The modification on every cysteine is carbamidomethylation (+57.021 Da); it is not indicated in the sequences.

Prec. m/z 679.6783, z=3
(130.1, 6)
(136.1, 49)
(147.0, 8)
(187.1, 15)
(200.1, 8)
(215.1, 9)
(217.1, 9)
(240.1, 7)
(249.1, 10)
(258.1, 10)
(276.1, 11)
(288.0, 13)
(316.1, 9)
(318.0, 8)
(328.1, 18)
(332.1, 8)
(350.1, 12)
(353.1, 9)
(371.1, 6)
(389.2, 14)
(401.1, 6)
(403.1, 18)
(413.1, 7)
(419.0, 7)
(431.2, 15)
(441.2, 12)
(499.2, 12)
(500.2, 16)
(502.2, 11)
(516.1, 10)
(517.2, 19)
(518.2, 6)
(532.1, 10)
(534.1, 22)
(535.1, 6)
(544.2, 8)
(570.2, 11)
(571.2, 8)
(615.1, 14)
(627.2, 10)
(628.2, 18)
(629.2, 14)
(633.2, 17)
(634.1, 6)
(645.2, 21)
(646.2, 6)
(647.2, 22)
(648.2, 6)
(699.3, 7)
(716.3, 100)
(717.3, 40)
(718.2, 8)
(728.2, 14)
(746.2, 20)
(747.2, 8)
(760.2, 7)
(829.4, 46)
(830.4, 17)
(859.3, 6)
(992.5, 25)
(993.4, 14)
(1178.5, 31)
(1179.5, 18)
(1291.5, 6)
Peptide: VDTDAMLIGEYIAQQLEK (confident, 99%)
Modifications: none
Formula: C89H145N21O31S
Explained intensity: 73%
Bond coverage: 15 of 17
Residues whose order the peaks leave open: V1-D2, G9-E10
Peaks accounted for:
Y immonium 136.1
y1 147.0
a2 187.1
b2 215.1
y2-H2O 258.1
y2 276.1
a3 288.0
b3 316.1
y3-H2O 371.1
y3 389.2
a4 403.1
b4-H2O 413.1
b4 431.2
y4-H2O 499.2
y4-NH3 500.2
b5 502.2
y4 517.2
y4 iso1 518.2
b6-H2O 615.1
y5-H2O 627.2
y5-NH3 628.2
b6 633.2
b6 iso1 634.1
y5 645.2
y6-NH3 699.3
y6 716.3
y6 iso1 717.3
b7-H2O 728.2
b7 746.2
b7 iso1 747.2
y7 829.4
y7 iso1 830.4
b8 859.3
y8 992.5
y8 iso1 993.4
y10 1178.5
y10 iso1 1179.5
y11 1291.5

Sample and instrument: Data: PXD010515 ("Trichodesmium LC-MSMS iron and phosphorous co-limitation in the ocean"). Sample origin: Trichodesmium erythraeum IMS101. Recorded for this sample: strain: IMS101. The proteins had been digested by trypsin. The mass spectrometer was Orbitrap Fusion. Fragment tolerance: 0.5 m/z.